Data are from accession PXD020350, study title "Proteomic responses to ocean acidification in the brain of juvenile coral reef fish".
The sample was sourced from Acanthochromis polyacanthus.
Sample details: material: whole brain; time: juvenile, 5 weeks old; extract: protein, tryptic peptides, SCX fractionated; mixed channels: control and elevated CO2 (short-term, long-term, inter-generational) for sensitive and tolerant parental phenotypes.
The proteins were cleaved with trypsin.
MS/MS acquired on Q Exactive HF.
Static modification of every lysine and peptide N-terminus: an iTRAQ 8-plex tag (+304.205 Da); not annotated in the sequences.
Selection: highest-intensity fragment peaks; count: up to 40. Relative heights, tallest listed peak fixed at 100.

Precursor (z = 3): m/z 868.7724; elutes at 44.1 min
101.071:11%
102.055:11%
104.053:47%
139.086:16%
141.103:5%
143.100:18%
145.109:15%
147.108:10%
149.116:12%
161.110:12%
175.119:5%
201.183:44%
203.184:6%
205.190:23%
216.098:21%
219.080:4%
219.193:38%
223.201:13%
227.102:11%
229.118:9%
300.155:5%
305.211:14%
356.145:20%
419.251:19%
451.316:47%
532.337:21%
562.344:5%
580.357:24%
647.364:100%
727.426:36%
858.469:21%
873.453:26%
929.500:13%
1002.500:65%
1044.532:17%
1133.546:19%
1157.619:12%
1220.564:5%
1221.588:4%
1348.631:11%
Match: NLDPEEMSQVLDAMFEK, probability 0.99
Chemical formula: C99[13C]14H182N26[15N]2O37S2 | Monoisotopic mass: 2603.3072 Da | Precursor mass error: -4.6 ppm | Share of listed intensity explained: 73% | Measured neutral mass: 2603.295 Da | Order not fixed by the main ion series: P4-E5
Ions assigned:
101.071:11% "immonium Q"
102.055:11% "immonium E"
104.053:47% "immonium M"
139.086:16% "?"
141.103:5% "?"
143.100:18% "?"
145.109:15% "?"
147.108:10% "?"
149.116:12% "?"
161.110:12% "?"
175.119:5% "?"
201.183:44% "?"
203.184:6% "?"
205.190:23% "?"
216.098:21% "SQ internal"
219.080:4% "MS internal"
219.193:38% "?"
223.201:13% "?"
227.102:11% "PE internal"
229.118:9% "LD internal"
300.155:5% "LDA internal"
305.211:14% "tag ion"
356.145:20% "PEE internal"
419.251:19% "b1"
451.316:47% "y1"
532.337:21% "b2"
562.344:5% "y2-H2O"
580.357:24% "y2"
647.364:100% "b3"
727.426:36% "y3"
858.469:21% "y4"
873.453:26% "b5"
929.500:13% "y5"
1002.500:65% "b6"
1044.532:17% "y6"
1133.546:19% "b7"
1157.619:12% "y7"
1220.564:5% "b8"
1221.588:4% "?"
1348.631:11% "b9"